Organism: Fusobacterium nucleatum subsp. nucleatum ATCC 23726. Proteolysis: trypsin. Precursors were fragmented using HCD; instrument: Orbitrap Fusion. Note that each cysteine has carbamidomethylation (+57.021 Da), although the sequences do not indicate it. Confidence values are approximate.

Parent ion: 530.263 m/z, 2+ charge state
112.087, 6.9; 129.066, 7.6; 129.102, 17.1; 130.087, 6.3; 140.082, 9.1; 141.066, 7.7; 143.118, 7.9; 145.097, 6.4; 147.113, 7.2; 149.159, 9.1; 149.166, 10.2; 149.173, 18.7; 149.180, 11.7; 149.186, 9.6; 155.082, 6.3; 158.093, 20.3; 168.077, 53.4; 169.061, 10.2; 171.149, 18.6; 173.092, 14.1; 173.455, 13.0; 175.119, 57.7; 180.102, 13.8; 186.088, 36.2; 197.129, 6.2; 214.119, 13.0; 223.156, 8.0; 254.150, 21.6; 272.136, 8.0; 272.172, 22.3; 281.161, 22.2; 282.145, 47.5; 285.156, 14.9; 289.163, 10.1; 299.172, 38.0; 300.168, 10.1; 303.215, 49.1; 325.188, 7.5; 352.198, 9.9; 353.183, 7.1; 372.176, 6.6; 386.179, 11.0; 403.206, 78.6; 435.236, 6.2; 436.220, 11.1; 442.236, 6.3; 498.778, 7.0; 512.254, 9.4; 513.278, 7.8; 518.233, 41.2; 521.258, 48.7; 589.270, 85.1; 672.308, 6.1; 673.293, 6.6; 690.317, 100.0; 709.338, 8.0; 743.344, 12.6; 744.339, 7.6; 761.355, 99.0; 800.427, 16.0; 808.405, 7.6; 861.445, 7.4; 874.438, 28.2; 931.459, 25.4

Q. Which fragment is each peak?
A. 175.119 (y(1) +R), 289.163 (y(2) +N), 403.206 (y(3) +N), 518.233 (y(4) +D), 589.270 (y(5) +A), 690.317 (y(6) +T), 761.355 (y(7) +A), 874.438 (y(8) +L), 931.459 (y(9) +G), 186.088 (b(2) +QG), 299.172 (b(3) +L), 272.136 (y(2)-NH3), 386.179 (y(3)-NH3), 672.308 (y(6)-H2O), 673.293 (y(6)-NH3), 743.344 (y(7)-H2O), 372.176 (y(7)-H2O^2+), 168.077 (b(2)-H2O), 169.061 (b(2)-NH3), 281.161 (b(3)-H2O), 282.145 (b(3)-NH3), 352.198 (b(4)-H2O), 353.183 (b(4)-NH3), 158.093 (a(2)), 521.258 (p-H2O^2+), 145.097 (int AT-CO), 155.082 (int AT-H2O), 173.092 (int AT), 112.087 (Imm-R-NH3)

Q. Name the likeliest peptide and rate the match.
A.
1) QGLATADNNR, probability 99%

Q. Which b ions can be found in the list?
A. b2 and b3.

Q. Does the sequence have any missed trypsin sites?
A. Missed sites: 0.

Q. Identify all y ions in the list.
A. y1, y2, y3, y4, y5, y6, y7, y8 and y9.

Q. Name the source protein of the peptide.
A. site-specific DNA-methyltransferase (adenine-specific) (HMPREF0397_1331, D5RDP6), residues 666 to 675.